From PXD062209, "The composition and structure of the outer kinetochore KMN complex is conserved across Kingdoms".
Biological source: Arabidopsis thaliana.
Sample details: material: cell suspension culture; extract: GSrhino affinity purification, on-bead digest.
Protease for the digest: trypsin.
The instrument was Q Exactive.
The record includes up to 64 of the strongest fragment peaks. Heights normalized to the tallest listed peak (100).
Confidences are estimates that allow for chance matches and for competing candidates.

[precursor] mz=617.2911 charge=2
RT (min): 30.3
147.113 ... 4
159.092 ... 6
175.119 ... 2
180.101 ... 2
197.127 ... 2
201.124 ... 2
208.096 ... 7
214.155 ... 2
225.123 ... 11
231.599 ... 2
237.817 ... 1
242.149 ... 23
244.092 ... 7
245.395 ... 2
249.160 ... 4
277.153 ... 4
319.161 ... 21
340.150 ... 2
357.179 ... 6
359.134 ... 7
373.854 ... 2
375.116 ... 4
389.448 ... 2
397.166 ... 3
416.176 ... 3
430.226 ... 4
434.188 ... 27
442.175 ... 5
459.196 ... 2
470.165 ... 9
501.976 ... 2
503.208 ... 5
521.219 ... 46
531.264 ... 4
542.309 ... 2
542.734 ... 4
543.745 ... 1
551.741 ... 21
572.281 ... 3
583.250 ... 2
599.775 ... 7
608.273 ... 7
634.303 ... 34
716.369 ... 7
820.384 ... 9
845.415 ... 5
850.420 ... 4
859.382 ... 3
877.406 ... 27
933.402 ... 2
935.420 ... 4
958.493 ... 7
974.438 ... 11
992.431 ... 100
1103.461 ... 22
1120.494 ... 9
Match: LQDGWLSN(+0.98)GDK
Reliability: very high
Modifications: deamidation on N8; Molecular formula: C53H80N14O20; Theoretical neutral mass: 1232.5673 Da; Backbone bonds with an ion: 9 of 10; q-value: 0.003; Protein match: Peptidyl-prolyl cis-trans isomerase (At1g26550, A0A178WE75); Protein positions: 63-73; Neutral mass: 1232.568 Da
Fragment assignments:
y(9) 992.431
y(5) 521.219
y(6) 634.303
y(8) 877.406
y(4) 434.188
b(2) 242.149
y(10)-NH3 1103.461
y(10)-H2O 2+ 551.741
y(3) 319.161
b(2)-NH3 225.123
y(10) 1120.494
y(7) 820.384
int. DGW 359.134
int. QD 244.092
immonium W 159.092
b(3) 357.179
y(5)-H2O 503.208
y(1) 147.113
int. SN(+0.98)GD 375.116
y(4)-H2O 416.176
b(5)-NH3 583.250
b(3)-NH3 340.150
a(2) 214.155
int. LS 201.124